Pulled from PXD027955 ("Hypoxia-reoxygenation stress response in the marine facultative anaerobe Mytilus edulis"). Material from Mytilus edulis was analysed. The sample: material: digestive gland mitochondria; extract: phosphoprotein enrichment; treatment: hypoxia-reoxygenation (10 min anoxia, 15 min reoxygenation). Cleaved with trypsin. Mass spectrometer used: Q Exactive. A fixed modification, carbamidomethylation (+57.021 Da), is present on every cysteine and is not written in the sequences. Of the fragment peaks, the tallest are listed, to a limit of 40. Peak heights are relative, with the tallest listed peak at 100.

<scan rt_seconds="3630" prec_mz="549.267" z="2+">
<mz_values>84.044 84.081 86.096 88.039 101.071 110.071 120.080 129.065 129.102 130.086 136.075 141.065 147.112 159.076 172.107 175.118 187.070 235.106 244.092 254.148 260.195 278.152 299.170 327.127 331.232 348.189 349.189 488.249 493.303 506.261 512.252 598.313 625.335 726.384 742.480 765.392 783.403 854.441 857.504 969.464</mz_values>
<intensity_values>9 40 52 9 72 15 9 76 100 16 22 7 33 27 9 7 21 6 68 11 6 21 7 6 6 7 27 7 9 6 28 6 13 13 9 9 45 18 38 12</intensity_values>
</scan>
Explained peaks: y1 +K = 147.112, y2 +M = 278.152, y3 +A = 349.189, y4 +Y = 512.252, y5 +L = 625.335, y6 +T = 726.384, y7 +G = 783.403, y8 +A = 854.441, y9 +D = 969.464, b2 +GA = 129.065, b3 +D = 244.092, y1-H2O = 129.102, y1-NH3 = 130.086, y7-H2O = 765.392, a2 = 101.071, int. GT-H2O = 141.065, int. GT = 159.076, int. AD = 187.070, int. YA = 235.106, int. LYA = 348.189, K-NH3 immonium = 84.081, L/I immonium = 86.096, D immonium = 88.039, Y immonium = 136.075
Sequence: GADAGTLYAMK 99%
Elemental formula: C47H76N12O16S | Bonds covered: 9 of 10 | From protein: non-specific serine/threonine protein kinase (MEDL_26216, A0A8S3RZG8) | Position in protein: 81-91 | Organism: Mytilus edulis | Precursor neutral mass: 1096.519 Da | Stretches of unproven order: G1-A2